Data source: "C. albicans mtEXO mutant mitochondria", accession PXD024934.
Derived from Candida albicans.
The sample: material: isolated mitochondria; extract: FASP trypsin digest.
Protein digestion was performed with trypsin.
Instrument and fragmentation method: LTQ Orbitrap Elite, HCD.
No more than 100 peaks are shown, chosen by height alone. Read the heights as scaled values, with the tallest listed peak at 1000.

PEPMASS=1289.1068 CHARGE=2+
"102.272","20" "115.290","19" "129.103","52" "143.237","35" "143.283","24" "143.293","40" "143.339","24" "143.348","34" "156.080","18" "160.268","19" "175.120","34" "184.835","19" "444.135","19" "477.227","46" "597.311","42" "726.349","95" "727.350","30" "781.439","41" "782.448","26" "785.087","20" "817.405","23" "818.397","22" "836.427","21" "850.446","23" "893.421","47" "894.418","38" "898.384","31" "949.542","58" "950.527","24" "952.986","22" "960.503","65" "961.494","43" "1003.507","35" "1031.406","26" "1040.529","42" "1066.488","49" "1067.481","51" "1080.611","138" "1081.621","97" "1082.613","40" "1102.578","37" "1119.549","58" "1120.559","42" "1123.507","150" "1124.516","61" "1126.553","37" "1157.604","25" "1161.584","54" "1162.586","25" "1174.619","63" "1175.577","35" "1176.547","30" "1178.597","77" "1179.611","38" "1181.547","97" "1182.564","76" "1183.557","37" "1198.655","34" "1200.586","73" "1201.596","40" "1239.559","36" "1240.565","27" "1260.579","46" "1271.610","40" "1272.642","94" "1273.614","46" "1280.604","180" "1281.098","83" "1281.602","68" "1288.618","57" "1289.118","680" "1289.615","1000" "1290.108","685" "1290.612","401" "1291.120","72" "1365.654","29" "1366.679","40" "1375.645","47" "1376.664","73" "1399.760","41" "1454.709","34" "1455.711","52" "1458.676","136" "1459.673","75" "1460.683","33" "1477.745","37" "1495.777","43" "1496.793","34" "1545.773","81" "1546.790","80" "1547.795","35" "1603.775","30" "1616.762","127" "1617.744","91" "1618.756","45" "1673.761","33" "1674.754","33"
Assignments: y1 175.120 | y5 597.311 | y6 726.349 | y8 898.384 | y10 1066.488 | y11 1123.507 | y12 1260.579 | y14 1458.676 | y16 1673.761 | y23++ 1239.559 | b10 1119.549 | b13 1454.709 | precursor-NH3++ 1280.604 | y6 13C 727.350 | b10 13C 1120.559 | y11 13C 1124.516 | precursor-NH3++ 13C 1281.098 | precursor-NH3++ 13C2 1281.602 | b13 13C 1455.711 | y14 13C 1459.673 | y14 13C2 1460.683 | y16 13C 1674.754
Putative IDs: {"VKAEQGQYSQPTHGPAGDESSFTR": "fairly confident, 90%"}
Modified residues: none
Chemical formula: C109H165N33O40
Theoretical neutral mass: 2576.1892 Da
Share of listed intensity explained: 19%
From protein: Protein SUR7 (SUR7, Q5A4M8)
Protein positions: 216-239
Taxon: Candida albicans